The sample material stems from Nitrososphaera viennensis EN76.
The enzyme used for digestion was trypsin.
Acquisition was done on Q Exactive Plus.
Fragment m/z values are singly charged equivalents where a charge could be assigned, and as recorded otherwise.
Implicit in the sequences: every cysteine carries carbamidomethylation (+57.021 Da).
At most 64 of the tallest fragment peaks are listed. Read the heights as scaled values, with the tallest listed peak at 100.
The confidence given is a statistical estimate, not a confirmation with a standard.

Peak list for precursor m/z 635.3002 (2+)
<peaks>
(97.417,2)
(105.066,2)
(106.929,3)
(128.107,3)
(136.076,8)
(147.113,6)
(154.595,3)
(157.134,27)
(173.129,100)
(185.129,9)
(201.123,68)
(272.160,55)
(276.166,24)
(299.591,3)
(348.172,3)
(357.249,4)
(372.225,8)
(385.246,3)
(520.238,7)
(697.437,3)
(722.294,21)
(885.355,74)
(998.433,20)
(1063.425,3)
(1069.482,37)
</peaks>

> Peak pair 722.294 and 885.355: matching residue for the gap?
The spacing of 163.061 matches tyrosine (Y), whose residue mass is 163.063.

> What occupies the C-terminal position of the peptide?
Arginine, i.e. R.

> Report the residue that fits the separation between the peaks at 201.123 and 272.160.
Spacing 71.037 -> alanine (A), residue mass 71.037.

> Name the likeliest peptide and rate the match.
1. SIAIYSDEDTR | 99%

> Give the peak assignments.
276.17 y2 | 520.24 y4 | 722.29 y6 | 885.36 y7 | 998.43 y8 | 1069.48 y9 | 201.12 b2 | 272.16 b3 | 385.25 b4 | 173.13 a2 | 357.25 a4 | 157.13 int IA-28 | 185.13 int IA | 136.08 immonium Y

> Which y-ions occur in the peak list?
y2, y4, y6, y7, y8 and y9.

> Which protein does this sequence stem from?
Acetyl-CoA/propionyl-CoA carboxylase, biotin carboxylation subunit (accC, A0A060HJZ9), residues 31 to 41.